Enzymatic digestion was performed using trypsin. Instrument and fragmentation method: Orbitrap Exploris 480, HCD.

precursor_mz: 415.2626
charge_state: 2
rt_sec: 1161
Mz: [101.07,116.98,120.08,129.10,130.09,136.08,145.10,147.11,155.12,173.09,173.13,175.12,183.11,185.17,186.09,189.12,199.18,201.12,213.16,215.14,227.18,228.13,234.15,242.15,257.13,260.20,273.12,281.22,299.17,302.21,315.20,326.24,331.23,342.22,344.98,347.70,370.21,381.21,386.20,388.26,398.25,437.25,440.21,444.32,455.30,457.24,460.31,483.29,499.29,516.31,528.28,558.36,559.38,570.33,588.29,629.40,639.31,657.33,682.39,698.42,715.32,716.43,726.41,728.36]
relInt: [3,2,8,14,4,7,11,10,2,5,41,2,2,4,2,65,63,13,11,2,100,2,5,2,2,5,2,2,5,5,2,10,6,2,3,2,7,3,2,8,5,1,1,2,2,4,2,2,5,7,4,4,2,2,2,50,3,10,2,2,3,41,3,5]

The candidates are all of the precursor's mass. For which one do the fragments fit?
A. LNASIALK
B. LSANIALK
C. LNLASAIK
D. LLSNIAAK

The peptide is LSANIALK (B). b and y ions matched: 10 for A, 12 for B, 7 for C and 4 for D.

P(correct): 99%
Interpreted peaks: 129.10 y1-H2O | 130.09 y1-NH3 | 147.11 y1 | 173.13 a2 | 183.11 b2-H2O | 201.12 b2 | 260.20 y2 | 273.12 internal-SAN | 299.17 internal-ANI | 315.20 y6²⁺ | 331.23 y3 | 370.21 internal-ANIA | 386.20 b4 | 444.32 y4 | 499.29 b5 | 558.36 y5 | 570.33 b6 | 629.40 y6 | 698.42 y7-H2O | 716.43 y7
Probable co-eluting peptide: TAEFFSK/2 at m/z 415.21, with 173.09 b2 | 234.15 y2 | 381.21 y3 | 528.28 y4 | 657.33 y5 | 728.36 y6